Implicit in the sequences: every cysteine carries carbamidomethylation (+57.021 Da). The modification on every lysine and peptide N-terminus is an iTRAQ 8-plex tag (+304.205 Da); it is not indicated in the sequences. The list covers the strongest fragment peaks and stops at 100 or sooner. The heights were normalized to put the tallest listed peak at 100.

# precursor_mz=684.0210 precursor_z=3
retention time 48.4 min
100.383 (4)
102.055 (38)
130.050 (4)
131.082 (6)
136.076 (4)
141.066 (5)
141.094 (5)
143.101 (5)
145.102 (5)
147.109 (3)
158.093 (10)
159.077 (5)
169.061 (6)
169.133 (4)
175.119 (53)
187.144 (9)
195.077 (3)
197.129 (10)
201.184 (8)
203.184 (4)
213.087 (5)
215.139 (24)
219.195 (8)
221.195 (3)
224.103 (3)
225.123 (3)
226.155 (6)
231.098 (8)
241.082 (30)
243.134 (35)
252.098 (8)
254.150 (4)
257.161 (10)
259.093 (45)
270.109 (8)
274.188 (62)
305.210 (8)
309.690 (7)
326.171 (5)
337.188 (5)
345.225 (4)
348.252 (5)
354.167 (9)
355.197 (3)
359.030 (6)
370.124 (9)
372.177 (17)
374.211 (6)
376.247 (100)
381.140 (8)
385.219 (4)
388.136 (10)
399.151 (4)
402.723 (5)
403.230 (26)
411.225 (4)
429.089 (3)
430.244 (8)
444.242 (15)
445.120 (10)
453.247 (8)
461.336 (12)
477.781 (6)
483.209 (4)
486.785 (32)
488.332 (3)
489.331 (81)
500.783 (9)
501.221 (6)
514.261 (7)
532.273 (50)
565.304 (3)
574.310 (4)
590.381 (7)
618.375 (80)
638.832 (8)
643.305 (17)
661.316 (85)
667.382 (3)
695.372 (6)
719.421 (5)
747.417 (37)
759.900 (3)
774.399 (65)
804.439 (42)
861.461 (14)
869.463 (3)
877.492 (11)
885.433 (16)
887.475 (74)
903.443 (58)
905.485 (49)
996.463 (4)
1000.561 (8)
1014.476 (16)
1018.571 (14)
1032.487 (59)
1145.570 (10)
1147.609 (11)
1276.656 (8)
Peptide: AIEEGTLEEIEEEVR - 0.99
PTMs: only the fixed ones
Molecular formula: C80[13C]7H144N21[15N]O34
Calculated mass: 2049.0420 Da
Measured neutral mass: 2049.041 Da
Order not fixed by the main ion series: none
Fragment matches: 102.055 [E immonium], 131.082 [GT-CO internal], 141.066 [GT-H2O internal], 158.093 [y1-NH3+], 159.077 [GT internal], 175.119 [y1+], 187.144 [TL-CO internal], 197.129 [TL-H2O internal], 215.139 [TL internal], 225.123 [IE-H2O internal], 231.098 [EE-CO internal], 241.082 [EE-H2O internal], 243.134 [IE internal], 257.161 [y2-NH3+], 259.093 [EE internal], 274.188 [y2+], 305.210 [whole tag], 348.252 [a1+], 354.167 [IEE-H2O internal], 370.124 [EEE-H2O internal], 372.177 [IEE internal], 376.247 [b1+], 385.219 [y3-H2O+], 388.136 [EEE internal], 403.230 [y3+], 461.336 [a2+], 489.331 [b2+], 501.221 [EEIE internal], 514.261 [y4-H2O+], 532.273 [y4+], 590.381 [a3+], 618.375 [b3+], 643.305 [y5-H2O+], 661.316 [y5+], 719.421 [a4+], 747.417 [b4+], 774.399 [y6+], 804.439 [b5+], 877.492 [a6+], 885.433 [y7-H2O+], 887.475 [b6-H2O+], 903.443 [y7+], 905.485 [b6+], 1000.561 [b7-H2O+], 1014.476 [y8-H2O+], 1018.571 [b7+], 1032.487 [y8+], 1145.570 [y9+], 1147.609 [b8+], 1276.656 [b9+]

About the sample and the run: Organism(s): Rattus rattus. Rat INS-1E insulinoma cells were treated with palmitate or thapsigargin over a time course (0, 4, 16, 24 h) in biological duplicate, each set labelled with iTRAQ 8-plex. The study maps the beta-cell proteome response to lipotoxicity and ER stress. The protease used was trypsin. MS instrument: LTQ Orbitrap Velos | fragmentation: HCD.